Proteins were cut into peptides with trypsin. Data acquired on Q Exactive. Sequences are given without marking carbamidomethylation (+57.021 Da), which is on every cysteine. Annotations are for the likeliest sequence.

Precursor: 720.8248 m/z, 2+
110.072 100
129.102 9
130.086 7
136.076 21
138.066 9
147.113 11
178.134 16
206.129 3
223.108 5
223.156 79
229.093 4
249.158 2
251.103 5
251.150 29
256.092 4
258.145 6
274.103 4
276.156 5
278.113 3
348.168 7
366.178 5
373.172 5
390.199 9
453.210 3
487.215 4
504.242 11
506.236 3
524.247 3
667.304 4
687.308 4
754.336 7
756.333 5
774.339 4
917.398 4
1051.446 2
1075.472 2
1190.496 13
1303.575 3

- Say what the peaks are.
  Imm-H	110.072
a2	223.156
b2	251.150
Imm-Y	136.076
y10	1190.496
y1	147.113
y4	504.242
y1-H2O	129.102
y3	390.199
b3-H2O	348.168
y1-NH3	130.086
y6	754.336
y2-H2O	258.145
YS internal	251.103
YS-CO internal	223.108
y3-NH3	373.172
b3	366.178
y2	276.156
b7-H2O	756.333
DSA internal	274.103
y4-NH3	487.215
b6	687.308
y5	667.304
b7	774.339
DSA-H2O internal	256.092
y7	917.398
NN internal	229.093
y11	1303.575
b5	524.247
YN internal	278.113
b5-H2O	506.236
b4	453.210
b9	1051.446
y9	1075.472

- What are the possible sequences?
  HIDSAYSYNNEK, confident, 99%

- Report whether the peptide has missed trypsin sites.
  It has none.

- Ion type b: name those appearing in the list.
  b2, b3, b4, b5, b6, b7 and b9.

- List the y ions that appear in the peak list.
  y1, y2, y3, y4, y5, y6, y7, y9, y10 and y11.